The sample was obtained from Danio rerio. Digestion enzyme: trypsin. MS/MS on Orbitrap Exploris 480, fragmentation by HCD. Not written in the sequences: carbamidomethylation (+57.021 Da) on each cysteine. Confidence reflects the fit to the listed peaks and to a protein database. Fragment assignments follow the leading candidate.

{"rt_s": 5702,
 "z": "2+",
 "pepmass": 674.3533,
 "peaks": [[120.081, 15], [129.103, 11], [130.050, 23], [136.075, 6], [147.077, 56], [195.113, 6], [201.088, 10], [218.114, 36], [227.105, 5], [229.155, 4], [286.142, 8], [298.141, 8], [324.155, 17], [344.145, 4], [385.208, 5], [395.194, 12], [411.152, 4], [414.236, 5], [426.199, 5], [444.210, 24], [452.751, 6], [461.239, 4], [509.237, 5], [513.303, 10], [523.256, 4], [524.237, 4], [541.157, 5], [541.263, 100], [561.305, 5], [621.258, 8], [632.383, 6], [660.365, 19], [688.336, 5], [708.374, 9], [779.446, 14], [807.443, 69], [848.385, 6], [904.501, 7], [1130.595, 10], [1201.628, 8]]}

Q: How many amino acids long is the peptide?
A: Residue count: 12.

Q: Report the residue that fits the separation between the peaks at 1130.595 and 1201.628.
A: Gap 71.033: alanine (A), residue mass 71.037.

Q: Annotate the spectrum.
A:
mz,ion
120.081,Imm-F
130.050,y1-NH3
147.077,y1
195.113,int. PP
201.088,y2-NH3
218.114,y2
227.105,int. PE
286.142,int. AVD
298.141,int. PEA
324.155,int. PPE
385.208,int. AVDV
395.194,int. PPEA
414.236,b4
426.199,y4-H2O
444.210,y4
452.751,b8^2
461.239,int. VDVF
509.237,int. DVFF
513.303,b5
523.256,y5-H2O
524.237,y5-NH3
541.263,y5
688.336,y6
779.446,a7
807.443,b7
904.501,b8
1130.595,b10
1201.628,b11

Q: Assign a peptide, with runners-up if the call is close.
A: KAVDVFFPPEAQ
How sure: almost certain, 99%

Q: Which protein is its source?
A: Clathrin heavy chain (cltca, A0A286YAZ4), residues 246 to 257 (not unique: other genes encoding it, 2).

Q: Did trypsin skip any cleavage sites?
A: Number missed: 1, directly after K1.

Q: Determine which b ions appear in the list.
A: b4, b5, b7, b8, b10 and b11.

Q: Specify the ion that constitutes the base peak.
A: The peak at m/z 541.263 belongs to y5, i.e. the last 5 residues (PPEAQ), charge 1+.